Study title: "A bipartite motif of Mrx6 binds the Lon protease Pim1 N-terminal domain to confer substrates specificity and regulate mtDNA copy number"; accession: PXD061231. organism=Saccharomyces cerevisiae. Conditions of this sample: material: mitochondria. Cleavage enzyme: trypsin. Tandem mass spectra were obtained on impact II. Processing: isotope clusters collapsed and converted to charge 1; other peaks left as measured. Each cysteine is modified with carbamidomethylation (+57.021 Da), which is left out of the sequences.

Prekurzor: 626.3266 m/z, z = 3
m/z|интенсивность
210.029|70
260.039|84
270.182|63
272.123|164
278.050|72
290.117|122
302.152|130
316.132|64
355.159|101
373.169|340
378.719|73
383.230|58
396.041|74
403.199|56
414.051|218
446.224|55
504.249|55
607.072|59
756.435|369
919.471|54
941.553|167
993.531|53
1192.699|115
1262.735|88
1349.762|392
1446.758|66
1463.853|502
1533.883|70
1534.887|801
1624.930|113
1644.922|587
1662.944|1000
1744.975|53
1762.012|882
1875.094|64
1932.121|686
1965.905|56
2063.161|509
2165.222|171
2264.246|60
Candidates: {"SLTEPNELYNQIIQSK": "60%"}
Neutral mass: 1875.958 Da
Fragment assignments: y8+ = 993.531; y12+ = 1446.758